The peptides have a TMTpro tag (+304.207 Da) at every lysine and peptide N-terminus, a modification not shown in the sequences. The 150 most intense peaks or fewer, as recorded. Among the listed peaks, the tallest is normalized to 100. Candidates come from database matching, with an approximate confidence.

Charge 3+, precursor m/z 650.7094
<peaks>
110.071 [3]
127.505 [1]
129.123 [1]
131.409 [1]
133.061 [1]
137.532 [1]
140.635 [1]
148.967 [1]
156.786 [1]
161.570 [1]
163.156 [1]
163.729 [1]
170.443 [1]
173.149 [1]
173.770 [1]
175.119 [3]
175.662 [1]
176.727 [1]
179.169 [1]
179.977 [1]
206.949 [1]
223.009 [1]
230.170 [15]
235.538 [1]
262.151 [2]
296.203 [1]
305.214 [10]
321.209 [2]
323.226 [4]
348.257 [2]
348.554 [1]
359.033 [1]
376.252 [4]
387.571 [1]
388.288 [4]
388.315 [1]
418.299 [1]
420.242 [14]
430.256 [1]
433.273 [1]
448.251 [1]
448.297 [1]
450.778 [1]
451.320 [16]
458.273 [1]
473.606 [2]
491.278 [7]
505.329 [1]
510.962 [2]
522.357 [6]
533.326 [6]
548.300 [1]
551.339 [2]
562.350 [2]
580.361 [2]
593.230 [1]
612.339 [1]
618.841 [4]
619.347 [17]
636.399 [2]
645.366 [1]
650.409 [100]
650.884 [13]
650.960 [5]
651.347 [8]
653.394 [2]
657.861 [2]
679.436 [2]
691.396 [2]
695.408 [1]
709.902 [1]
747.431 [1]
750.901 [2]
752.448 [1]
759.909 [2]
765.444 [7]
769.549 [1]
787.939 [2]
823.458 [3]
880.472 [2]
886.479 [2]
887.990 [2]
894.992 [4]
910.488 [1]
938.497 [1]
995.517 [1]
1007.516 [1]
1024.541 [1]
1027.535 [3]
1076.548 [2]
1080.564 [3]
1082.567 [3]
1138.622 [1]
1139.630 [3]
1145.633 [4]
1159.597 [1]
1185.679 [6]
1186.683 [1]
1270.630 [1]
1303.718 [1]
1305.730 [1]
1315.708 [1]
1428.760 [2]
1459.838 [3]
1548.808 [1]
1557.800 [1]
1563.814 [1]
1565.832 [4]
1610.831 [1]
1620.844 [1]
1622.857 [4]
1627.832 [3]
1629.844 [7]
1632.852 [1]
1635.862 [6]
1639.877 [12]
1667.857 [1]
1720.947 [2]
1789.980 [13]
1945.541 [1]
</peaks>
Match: ADKFDENAK - almost certain
Mods: only the fixed ones
Protein match: Phosphoglycerate kinase 1 (Pgk1, P09411)
Protein's organism: Mus musculus
Measured neutral mass: 1949.106 Da
Specificity: one end was not made by the enzyme
Residues the ladder does not order: none
Labelled peaks:
305.21,whole tag
348.26,a1
376.25,b1
451.32,y1
491.28,b2
505.33,y2-NH3
522.36,y2
636.40,y3
657.86,b6++
695.41,internal DKF
747.43,y4-H2O
765.44,y4
787.94,y8++
880.47,y5
1027.54,y6
1185.68,b5
1186.68,b5 iso1
1428.76,b7
1459.84,y7

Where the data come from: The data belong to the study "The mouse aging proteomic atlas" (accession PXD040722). Sample source (organism): Mus musculus. Recorded for this sample: strain: C57BL/6J; genotype: wild type; mixed in run: ages 6, 15, 24 and 30 months. Digest: trypsin. These spectra were measured on Orbitrap Fusion Lumos.